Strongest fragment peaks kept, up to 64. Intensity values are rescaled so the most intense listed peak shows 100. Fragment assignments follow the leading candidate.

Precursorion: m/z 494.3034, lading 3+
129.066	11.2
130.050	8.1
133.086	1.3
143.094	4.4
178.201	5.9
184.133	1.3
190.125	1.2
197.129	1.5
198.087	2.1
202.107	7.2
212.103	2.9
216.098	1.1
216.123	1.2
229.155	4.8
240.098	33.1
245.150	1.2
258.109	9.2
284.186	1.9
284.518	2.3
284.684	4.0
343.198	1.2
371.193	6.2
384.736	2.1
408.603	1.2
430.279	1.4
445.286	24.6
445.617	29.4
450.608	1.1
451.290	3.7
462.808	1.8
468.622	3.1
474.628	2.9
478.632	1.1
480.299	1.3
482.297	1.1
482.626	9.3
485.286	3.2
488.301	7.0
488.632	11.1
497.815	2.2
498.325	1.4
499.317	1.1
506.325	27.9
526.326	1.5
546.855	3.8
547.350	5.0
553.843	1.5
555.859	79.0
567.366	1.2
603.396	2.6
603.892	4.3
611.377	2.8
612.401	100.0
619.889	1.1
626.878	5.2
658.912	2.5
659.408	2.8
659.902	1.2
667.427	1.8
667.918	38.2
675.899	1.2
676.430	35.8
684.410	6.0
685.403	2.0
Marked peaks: 229.155 [y2], 462.808 [y8²⁺], 506.325 [y9²⁺], 555.859 [y10²⁺], 612.401 [y11²⁺], 408.603 [y11³⁺], 676.430 [y12²⁺], 451.290 [y12³⁺], 130.050 [b1], 258.109 [b2], 371.193 [b3], 626.878 [b11²⁺], 497.815 [y9-NH3²⁺], 546.855 [y10-H2O²⁺], 547.350 [y10-NH3²⁺], 603.396 [y11-H2O²⁺], 603.892 [y11-NH3²⁺], 667.427 [y12-H2O²⁺], 667.918 [y12-NH3²⁺], 240.098 [b2-H2O], 343.198 [a3], 488.301 [prec-H2O³⁺], 488.632 [prec-NH3³⁺]
ID: (ac)-SQLVSAARRLKPL (0.99)
Mods: acetylation on the N-terminus | Mass error: -0.1 ppm | Explained intensity: 71% | Cleavages seen: 6 of 12 | Taxon: Physcomitrium patens | Observed mass: 1479.888 Da

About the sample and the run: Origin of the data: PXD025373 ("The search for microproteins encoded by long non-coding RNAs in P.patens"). Sample origin: Physcomitrium patens. Peptidomic mass spectrometry of the moss Physcomitrella patens was used to validate translation of small open reading frames predicted in long non-coding RNAs. The sample: material: gametophore; extract: endogenous peptides. The peptides were analyzed without enzymatic digestion. Tandem mass spectra were obtained on Q Exactive HF by means of HCD fragmentation.